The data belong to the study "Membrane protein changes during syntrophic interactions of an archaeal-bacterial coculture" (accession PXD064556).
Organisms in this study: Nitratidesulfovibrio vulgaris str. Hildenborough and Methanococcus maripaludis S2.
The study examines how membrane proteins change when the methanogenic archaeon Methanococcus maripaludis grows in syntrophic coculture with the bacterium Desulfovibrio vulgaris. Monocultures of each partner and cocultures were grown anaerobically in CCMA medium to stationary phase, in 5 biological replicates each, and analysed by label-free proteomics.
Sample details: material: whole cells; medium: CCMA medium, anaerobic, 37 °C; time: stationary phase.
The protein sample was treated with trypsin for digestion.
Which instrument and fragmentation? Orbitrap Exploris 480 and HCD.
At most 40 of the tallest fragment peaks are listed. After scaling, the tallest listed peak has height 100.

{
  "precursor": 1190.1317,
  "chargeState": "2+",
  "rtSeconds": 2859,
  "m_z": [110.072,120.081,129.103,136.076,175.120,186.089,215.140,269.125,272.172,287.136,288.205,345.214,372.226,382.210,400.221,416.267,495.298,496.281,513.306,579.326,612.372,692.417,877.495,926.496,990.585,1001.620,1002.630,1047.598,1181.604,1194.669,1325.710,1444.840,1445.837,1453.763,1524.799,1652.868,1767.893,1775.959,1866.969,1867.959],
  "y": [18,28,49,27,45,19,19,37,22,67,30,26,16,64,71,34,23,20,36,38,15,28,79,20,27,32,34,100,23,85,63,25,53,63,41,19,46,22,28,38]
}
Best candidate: ANTLIVDQAQMFGLGQLYQLR
Confidence in the match: 0.99
Molecular formula: C106H171N29O31S
Calculated monoisotopic mass: 2378.2417 Da
Matched intensity: 82%
Order taken from the database: A1-N2, G15-Q16
Annotated peaks:
imm. F: 120.08
imm. Y: 136.08
y1: 175.12
b2: 186.09
TL internal: 215.14
b3-H2O: 269.13
b3: 287.14
y2: 288.21
a4: 372.23
b4-H2O: 382.21
b4: 400.22
y3: 416.27
b5-H2O: 495.30
b5-NH3: 496.28
b5: 513.31
y4: 579.33
b6: 612.37
y5: 692.42
y7: 877.50
b9: 926.50
y8: 990.59
y9: 1047.60
prec-NH3^2: 1181.60
y10: 1194.67
y11: 1325.71
y12: 1453.76
y13: 1524.80
y14: 1652.87
y15: 1767.89
y16: 1866.97
y16 13C: 1867.96